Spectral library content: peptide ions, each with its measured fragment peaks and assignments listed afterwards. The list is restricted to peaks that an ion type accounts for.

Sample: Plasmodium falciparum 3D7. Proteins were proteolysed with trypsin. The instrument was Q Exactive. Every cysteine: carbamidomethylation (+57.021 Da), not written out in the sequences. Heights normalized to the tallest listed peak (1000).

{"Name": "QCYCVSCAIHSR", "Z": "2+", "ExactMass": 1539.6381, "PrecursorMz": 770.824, "peaks": [[110.072, 458, "H immonium"], [133.043, 207, "C(cam) immonium"], [136.076, 858, "Y immonium"], [158.092, 50, "y1-NH3+"], [175.119, 261, "y1+"], [225.098, 31, "int. HS"], [261.101, 109, "a2+"], [262.151, 303, "y2+"], [271.086, 237, "b2-H2O+"], [289.096, 235, "b2+"], [296.107, 83, "int. CY-CO"], [319.106, 27, "int. SCA"], [324.101, 136, "int. CY"], [347.138, 28, "int. CVS"], [382.183, 36, "y3-NH3+"], [399.210, 452, "y3+"], [415.698, 36, "y7++"], [435.134, 196, "b3-NH3+"], [452.160, 191, "b3+"], [512.294, 140, "y4+"], [583.331, 107, "y5+"], [594.183, 46, "b4-H2O+"], [694.231, 31, "b5-NH3+"], [743.364, 169, "y6+"], [830.393, 1000, "y7+"], [929.461, 395, "y8+"], [1072.466, 50, "y9-NH3+"], [1089.493, 446, "y9+"], [1252.555, 368, "y10+"]]}
Est. probability: 0.99

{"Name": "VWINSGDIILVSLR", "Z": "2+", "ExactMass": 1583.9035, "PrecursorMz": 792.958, "peaks": [[159.092, 356, "W immonium"], [175.119, 260, "y1+"], [200.139, 91, "int. IN-CO"], [202.082, 96, "int. NS"], [228.134, 137, "int. IN"], [258.160, 528, "a2+"], [286.155, 1000, "b2+"], [315.167, 64, "int. INS"], [374.130, 73, "int. NSGD"], [375.235, 230, "y3+"], [474.304, 124, "y4+"], [587.388, 197, "y5+"], [700.471, 200, "y6+"], [813.555, 324, "y7+"], [928.581, 117, "y8+"], [985.603, 332, "y9+"], [1072.637, 416, "y10+"], [1169.651, 179, "y11-NH3+"], [1186.679, 980, "y11+"], [1282.739, 110, "y12-NH3+"], [1299.762, 759, "y12+"]]}
Est. probability: 0.99

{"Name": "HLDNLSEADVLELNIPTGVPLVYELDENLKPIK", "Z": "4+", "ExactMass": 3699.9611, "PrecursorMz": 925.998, "peaks": [[256.129, 284, "int. PTG"], [310.212, 116, "int. VPL"], [339.166, 81, "int. ELN-H2O"], [348.167, 32, "b3-H2O+"], [355.198, 414, "int. PTGV"], [357.177, 86, "int. ELN"], [357.250, 256, "y3+"], [403.144, 45, "int. SEAD"], [452.250, 49, "int. PTGVP"], [470.261, 55, "y8-NH3++"], [485.345, 76, "y4+"], [565.334, 61, "int. PTGVPL"], [593.304, 221, "b5+"], [602.321, 46, "int. PLVYE"], [662.325, 99, "b6-H2O+"], [680.336, 89, "b6+"], [712.471, 43, "y6+"], [715.402, 33, "int. PLVYEL"], [791.368, 108, "b7-H2O+"], [809.379, 132, "b7+"], [827.463, 45, "y14-NH3++"], [841.514, 73, "y7+"], [880.415, 143, "b8+"], [956.542, 80, "y8+"], [977.427, 39, "b9-H2O+"], [995.442, 847, "b9+"], [1066.516, 78, "a10+"], [1076.502, 38, "b10-H2O+"], [1094.511, 819, "b10+"], [1198.670, 91, "y10+"], [1207.595, 284, "b11+"], [1336.637, 331, "b12+"], [1361.731, 254, "y11+"], [1449.719, 50, "b13+"], [1460.800, 87, "y12+"], [1563.761, 83, "b14+"], [1573.889, 34, "y13+"], [1670.934, 1000, "y14+"], [1676.847, 67, "b15+"], [1827.022, 44, "y16+"], [2025.125, 342, "y18+"]]}
Est. probability: 0.99

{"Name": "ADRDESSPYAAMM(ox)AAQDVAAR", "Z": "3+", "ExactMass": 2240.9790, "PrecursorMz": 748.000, "peaks": [[175.119, 381, "y1+"], [233.129, 195, "int. PY-CO"], [244.093, 144, "int. QD"], [246.156, 154, "y2+"], [261.124, 142, "int. PY"], [317.193, 285, "y3+"], [332.161, 172, "int. PYA"], [350.121, 141, "int. AMM(ox)"], [416.262, 528, "y4+"], [514.262, 150, "y5-NH3+"], [531.289, 345, "y5+"], [659.348, 499, "y6+"], [730.385, 776, "y7+"], [743.295, 315, "b7-H2O+"], [761.306, 518, "b7+"], [801.422, 1000, "y8+"], [840.347, 184, "b8-H2O+"], [858.360, 230, "b8+"], [884.460, 490, "y9-CH4SO+"], [948.456, 300, "y9+"], [993.427, 283, "a9+"], [1015.499, 290, "y10-CH4SO+"], [1021.422, 455, "b9+"], [1064.466, 266, "a10+"], [1079.499, 189, "y10+"], [1086.538, 204, "y11-CH4SO+"], [1092.460, 717, "b10+"], [1135.500, 364, "a11+"], [1150.538, 154, "y11+"], [1163.498, 833, "b11+"], [1294.532, 128, "b12+"]]}
Est. probability: 0.99